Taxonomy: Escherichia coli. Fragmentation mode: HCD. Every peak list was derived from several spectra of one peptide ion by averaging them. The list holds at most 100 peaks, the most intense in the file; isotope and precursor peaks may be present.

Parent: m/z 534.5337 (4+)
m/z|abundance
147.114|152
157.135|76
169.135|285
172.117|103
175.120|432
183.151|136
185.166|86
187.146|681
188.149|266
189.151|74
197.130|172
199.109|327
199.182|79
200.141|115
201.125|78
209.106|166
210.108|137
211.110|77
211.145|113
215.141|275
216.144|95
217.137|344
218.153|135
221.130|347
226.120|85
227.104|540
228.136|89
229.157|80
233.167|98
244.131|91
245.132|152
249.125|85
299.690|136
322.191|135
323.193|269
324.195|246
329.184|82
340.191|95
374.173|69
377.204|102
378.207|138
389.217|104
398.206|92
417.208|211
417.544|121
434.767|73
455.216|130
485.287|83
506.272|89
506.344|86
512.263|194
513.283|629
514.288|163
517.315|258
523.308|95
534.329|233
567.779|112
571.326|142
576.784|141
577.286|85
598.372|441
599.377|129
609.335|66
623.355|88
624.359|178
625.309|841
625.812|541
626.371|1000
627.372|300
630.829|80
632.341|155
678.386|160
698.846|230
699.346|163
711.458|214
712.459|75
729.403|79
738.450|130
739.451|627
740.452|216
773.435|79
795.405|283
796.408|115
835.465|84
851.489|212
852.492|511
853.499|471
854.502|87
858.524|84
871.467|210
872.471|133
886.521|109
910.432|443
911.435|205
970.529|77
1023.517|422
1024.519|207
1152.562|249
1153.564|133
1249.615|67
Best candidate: VREQIIFPEIDYDKVDR (confidence 99%)
PTMs: none; Calculated mass: 2134.1059 Da; Cleavages seen: 12 of 16; From protein: Large ribosomal subunit protein uL5 (rplE, P62399); Location: 132-148; Stretches of unproven order: V1-Q4, V15-D16
Fragment matches:
  626.371 b5
  625.309 y10++
  513.283 b4
  739.451 b6
  625.812 y10++ iso1
  227.104 internal PE
  910.432 y7
  598.372 a5
  175.120 y1
  1023.517 y8
  217.137 internal FP-CO
  199.109 internal PE-CO
  627.372 b5 iso1
  795.405 y6
  517.315 y4
  1152.562 y9
  698.846 y11++
  740.452 b6 iso1
  711.458 a6
  417.208 y10+++
  1024.519 y8 iso1
  911.435 y7 iso1
  512.263 y8++
  699.346 y11++ iso1
  514.288 b4 iso1
  632.341 y5
  245.132 internal FP
  576.784 y9++
  1153.564 y9 iso1
  455.216 internal PEID
  599.377 a5 iso1
  417.544 y10+++ iso1
  796.408 y6 iso1
  567.779 y9-H2O++
  886.521 b7
  389.217 y3
  340.191 internal PEI
  398.206 y6++
  244.131 internal DK
  506.272 internal YDKV
  577.286 y9++ iso1
  858.524 a7
  485.287 a4
  712.459 a6 iso1
  374.173 internal FPE
  1249.615 y10
  609.335 b5-NH3